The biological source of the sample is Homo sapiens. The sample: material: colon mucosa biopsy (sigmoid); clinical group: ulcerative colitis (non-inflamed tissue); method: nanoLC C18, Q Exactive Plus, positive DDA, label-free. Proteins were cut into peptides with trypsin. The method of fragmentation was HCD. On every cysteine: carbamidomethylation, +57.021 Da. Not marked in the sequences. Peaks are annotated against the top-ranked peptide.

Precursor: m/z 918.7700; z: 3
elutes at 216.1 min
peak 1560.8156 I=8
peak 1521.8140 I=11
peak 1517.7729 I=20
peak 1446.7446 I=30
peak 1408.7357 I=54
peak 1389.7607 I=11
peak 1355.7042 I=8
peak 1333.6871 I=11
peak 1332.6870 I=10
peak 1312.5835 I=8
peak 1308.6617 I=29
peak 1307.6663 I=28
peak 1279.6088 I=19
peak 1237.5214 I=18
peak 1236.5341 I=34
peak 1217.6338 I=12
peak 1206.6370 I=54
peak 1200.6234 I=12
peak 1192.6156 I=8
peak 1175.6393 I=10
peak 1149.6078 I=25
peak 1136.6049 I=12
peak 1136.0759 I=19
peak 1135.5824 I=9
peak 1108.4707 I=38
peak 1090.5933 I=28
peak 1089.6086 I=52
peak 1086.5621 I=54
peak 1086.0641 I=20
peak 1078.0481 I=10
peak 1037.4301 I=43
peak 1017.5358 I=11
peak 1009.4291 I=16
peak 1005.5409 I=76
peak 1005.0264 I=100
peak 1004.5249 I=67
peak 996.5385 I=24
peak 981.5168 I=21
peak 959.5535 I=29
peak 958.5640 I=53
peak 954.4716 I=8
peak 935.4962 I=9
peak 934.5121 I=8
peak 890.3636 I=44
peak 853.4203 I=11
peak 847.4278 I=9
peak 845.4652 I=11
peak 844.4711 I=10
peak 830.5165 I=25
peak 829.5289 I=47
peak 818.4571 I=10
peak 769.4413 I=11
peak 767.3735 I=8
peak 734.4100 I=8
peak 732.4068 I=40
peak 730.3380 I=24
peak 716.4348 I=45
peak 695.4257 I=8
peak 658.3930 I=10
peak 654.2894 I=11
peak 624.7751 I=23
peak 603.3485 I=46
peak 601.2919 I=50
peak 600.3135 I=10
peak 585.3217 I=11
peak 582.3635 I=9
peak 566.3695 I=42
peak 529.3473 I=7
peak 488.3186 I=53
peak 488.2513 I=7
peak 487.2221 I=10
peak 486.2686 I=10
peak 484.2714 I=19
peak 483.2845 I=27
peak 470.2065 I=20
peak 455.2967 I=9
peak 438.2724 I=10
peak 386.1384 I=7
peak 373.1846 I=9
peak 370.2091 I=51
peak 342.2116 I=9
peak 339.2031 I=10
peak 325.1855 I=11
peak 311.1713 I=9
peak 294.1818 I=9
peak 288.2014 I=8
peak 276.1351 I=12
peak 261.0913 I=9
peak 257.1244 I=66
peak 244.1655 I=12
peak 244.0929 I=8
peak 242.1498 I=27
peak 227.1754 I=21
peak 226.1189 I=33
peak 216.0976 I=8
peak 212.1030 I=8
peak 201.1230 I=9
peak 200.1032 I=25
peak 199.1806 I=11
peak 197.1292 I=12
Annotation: 288.2014 y2 +IR | 488.3186 y4 +SL | 603.3485 y5 +D | 716.4348 y6 +L | 829.5289 y7 +I | 958.5640 y8 +E | 1089.6086 y9 +M | 1217.6338 y10 +Q | 1332.6870 y11 +D | 1446.7446 y12 +N | 1517.7729 y13 +A | 373.1846 b3 +SRE | 486.2686 b4 +L | 601.2919 b5 +D | 730.3380 b6 +E | 890.3636 b7 +C | 1037.4301 b8 +F | 1108.4707 b9 +A | 1236.5341 b10 +Q | 654.2894 b11(2+) +A | 1200.6234 y10-NH3 | 1333.6871 y11 iso1
Best match: SRELDECFAQANDQMEILDSLIR selected as M+1
Confidence in the match: 90%
Runners-up: -
Monoisotopic mass: 2752.2796 Da
Bonds covered: 18 of 22
Source protein: Desmoplakin (DSP, P15924)
Measured neutral mass: 2753.288 Da (M+1 peak)
Order taken from the database: S1-E3, S20-L21, I22-R23